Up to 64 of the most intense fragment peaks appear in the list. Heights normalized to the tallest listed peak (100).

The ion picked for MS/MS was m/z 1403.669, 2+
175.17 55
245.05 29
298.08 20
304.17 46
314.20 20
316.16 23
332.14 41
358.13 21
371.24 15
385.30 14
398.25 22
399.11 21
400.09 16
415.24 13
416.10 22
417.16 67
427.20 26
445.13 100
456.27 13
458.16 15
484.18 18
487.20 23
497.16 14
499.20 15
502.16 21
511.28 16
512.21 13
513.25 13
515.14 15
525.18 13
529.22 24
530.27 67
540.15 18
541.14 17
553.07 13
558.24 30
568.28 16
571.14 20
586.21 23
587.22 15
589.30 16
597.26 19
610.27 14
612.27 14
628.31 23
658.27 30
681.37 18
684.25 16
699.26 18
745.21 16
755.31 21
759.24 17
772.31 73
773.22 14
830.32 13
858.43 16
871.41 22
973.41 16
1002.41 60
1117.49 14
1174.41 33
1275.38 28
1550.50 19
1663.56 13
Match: LSDEIGSGVDVAIC(cam)DTGDMVNQLIER (0.99)
Elemental formula: C115H192N32O45S2 | Theoretical neutral mass: 2805.3161 Da | Bond coverage: 18 of 25 | Protein: Uncharacterized protein (SPN3US_0212, G5DEV5) | Protein positions: 42-67 | Precursor neutral mass: 2805.323 Da | Order not shown by the fragments: L1-D3, G6-G8, V11-A12, C14-T16
Fragment ions: 175.17 y1; 298.08 b3-H2O; 304.17 y2; 316.16 b3; 417.16 y3; 427.20 b4-H2O; 445.13 b4; 530.27 y4; 540.15 b5-H2O; 558.24 b5; 597.26 b6-H2O; 658.27 y5; 684.25 b7-H2O; 755.31 y6-NH3; 759.24 b8; 772.31 y6; 773.22 y6 isotope; 830.32 a9; 858.43 b9; 871.41 y7; 973.41 b10; 1002.41 y8; 1117.49 y9; 1174.41 y10; 1550.50 y13; 1663.56 y14

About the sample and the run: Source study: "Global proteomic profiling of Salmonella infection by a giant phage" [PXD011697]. The origin of the sample is Salmonella phage SPN3US. Proteins were cut into peptides with trypsin. The instrument in this experiment was Orbitrap Fusion Lumos. Low-resolution MS/MS; allow 0.5 m/z on fragment masses.